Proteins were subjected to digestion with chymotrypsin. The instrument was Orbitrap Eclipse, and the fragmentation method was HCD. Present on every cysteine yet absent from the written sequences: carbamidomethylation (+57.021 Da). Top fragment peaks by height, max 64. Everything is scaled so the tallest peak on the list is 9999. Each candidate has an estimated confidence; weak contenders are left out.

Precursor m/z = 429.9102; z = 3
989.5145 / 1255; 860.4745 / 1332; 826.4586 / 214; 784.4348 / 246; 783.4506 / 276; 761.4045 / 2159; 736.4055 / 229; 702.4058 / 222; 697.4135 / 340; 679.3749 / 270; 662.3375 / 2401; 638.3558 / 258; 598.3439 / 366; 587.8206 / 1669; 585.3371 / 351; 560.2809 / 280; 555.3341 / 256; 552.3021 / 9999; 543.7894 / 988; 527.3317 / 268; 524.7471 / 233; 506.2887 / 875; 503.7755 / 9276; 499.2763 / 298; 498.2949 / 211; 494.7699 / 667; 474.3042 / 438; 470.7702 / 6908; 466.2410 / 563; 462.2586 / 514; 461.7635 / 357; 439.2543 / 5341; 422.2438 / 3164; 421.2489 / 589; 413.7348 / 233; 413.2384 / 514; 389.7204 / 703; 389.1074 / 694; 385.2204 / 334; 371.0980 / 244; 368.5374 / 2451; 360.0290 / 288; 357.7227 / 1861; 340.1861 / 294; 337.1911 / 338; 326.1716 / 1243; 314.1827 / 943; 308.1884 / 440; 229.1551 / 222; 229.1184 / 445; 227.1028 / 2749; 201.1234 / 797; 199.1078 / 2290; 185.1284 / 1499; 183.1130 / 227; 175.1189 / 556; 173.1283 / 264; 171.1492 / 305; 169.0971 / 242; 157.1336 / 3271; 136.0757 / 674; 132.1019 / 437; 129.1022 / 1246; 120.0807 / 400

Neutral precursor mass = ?
In daltons, 1286.709, from (m/z − 1.00728) × 3.

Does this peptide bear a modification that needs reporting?
No, none to report.

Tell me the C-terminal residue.
Y = tyrosine.

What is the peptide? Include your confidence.
LAPEVVGRQRY (prob. 0.99)

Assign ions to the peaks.
  136.08 imm(Y)
  157.13 a2
  169.10 AP internal
  185.13 b2
  199.11 PE-CO internal
  201.12 EV-CO internal
  227.10 PE internal
  229.12 EV internal
  326.17 PEV internal
  340.19 y5++
  368.54 y9+++
  389.72 y6++
  439.25 y7++
  466.24 y3
  494.77 y8-H2O++
  503.78 y8++
  543.79 y9-NH3++
  552.30 y9++
  587.82 y10++
  662.34 y5-NH3
  761.40 y6-NH3
  860.47 y7-NH3
  989.51 y8-NH3